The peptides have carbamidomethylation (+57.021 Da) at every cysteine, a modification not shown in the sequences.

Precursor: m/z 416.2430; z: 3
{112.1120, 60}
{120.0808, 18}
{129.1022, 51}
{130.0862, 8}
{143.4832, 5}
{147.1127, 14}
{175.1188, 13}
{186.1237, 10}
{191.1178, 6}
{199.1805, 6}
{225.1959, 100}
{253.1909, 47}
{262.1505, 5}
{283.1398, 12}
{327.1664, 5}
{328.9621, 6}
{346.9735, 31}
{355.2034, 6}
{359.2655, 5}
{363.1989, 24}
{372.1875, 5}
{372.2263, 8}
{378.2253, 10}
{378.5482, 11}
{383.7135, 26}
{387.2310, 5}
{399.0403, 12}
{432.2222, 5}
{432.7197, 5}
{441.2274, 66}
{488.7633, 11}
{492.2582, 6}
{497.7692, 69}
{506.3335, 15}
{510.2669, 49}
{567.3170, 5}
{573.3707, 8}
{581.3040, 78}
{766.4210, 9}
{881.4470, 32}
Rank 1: (+26)-ILIDGKAFTSR
ID confidence: 70%
Labelled peaks:
ion	m/z
a2	225.1959
y5	581.3040
y9^2	497.7692
y8^2	441.2274
a1	112.1120
y4	510.2669
b2	253.1909
y8	881.4470
y7^2	383.7135
y3	363.1989
imm(F)	120.0808
y1	175.1188
y9-H2O^2	488.7633
internal GK	186.1237
y7	766.4210
y6^2	355.2034
y4-H2O	492.2582
internal DGKA	372.1875
y8-H2O^2+i	432.7197
y8-H2O^2	432.2222
y2	262.1505

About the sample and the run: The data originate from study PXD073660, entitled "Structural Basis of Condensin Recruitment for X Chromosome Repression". The sample is from Caenorhabditis elegans. Sample details: treatment: BS3 cross-linking; dose: 0.5 mM BS3; extract: in-gel trypsin digest of cross-linked bands. The protease here was trypsin. Tandem mass spectra were obtained on Orbitrap Ascend.